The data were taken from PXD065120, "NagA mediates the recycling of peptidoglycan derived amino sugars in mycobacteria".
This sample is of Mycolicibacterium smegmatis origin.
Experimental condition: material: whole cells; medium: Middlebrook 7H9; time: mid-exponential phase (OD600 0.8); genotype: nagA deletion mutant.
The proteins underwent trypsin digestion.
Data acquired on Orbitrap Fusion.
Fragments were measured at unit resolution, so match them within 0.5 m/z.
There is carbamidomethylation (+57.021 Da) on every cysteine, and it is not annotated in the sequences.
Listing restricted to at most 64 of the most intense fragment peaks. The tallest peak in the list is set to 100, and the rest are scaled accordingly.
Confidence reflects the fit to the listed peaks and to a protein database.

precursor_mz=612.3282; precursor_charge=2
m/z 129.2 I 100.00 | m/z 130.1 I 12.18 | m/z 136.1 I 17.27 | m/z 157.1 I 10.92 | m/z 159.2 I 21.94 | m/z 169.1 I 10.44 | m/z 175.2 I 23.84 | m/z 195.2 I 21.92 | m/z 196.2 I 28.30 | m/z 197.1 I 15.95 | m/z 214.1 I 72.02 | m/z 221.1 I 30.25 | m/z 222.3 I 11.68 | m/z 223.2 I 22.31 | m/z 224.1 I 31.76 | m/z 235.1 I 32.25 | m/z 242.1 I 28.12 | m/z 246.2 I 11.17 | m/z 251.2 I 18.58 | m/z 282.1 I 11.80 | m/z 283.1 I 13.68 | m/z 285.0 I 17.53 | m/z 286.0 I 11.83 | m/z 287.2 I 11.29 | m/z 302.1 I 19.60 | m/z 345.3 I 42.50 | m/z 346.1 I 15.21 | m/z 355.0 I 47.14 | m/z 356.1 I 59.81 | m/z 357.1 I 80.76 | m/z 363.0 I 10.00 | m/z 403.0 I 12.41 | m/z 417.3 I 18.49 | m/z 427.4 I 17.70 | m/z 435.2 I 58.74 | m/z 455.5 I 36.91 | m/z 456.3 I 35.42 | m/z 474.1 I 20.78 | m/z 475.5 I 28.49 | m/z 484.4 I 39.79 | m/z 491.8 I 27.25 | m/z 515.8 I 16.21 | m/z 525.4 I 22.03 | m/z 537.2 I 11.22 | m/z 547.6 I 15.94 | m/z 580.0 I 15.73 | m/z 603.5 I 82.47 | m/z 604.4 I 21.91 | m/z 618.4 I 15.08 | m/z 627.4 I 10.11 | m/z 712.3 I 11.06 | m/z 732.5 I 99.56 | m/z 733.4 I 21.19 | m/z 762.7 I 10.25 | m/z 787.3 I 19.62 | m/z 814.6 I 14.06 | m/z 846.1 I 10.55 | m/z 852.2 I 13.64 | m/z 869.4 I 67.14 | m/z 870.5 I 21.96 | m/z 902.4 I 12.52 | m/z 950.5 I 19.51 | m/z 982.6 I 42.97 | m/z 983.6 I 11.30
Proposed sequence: QIIHGQSDIGR
Estimated confidence: confident, 99%
Mods: none | Formula: C51H86N18O17 | Monoisotopic mass: 1222.6418 Da | Error: +0.0 ppm | Backbone bonds with an ion: 5 of 10 | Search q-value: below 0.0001 | Order taken from the database: Q1-I2, G5-D8, I9-G10
Marked peaks: 157.1 is y1-H2O, 175.2 is y1, 214.1 is a2 or y2-H2O, 224.1 is b2-H2O, 242.1 is b2, 345.3 is y3, 355.0 is b3, 435.2 is y8 2+, 491.8 is y9 2+, 603.5 is prec-H2O 2+, 732.5 is y7, 733.4 is y7 isotope, 869.4 is y8, 870.5 is y8 isotope, 982.6 is y9, 983.6 is y9 isotope